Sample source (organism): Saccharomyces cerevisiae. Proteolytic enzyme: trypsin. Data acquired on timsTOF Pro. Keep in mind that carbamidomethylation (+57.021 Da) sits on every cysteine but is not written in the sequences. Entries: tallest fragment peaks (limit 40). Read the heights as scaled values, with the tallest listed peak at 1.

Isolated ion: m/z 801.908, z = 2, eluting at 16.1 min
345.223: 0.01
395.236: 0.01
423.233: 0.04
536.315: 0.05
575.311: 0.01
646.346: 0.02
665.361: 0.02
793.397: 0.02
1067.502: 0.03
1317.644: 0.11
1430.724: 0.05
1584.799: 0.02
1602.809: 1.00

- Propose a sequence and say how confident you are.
  TALHLEEYATEGLR
Match confidence: 0.99

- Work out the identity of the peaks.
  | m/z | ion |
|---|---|
| 345.223 | y3 |
| 575.311 | y5 |
| 646.346 | y6 |
| 1067.502 | y9 |
| 1317.644 | y11 |
| 1430.724 | y12 |
| 423.233 | b4 |
| 536.315 | b5 |
| 665.361 | b6 |
| 395.236 | a4 |
| 793.397 | precursor-NH3²⁺ |
| 1602.809 | precursor |

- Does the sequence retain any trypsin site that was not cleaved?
  Missed cleavages: none.

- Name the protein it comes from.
  Phospholipid-transporting ATPase DNF2 (DNF2, Q12675), residues 939 to 952.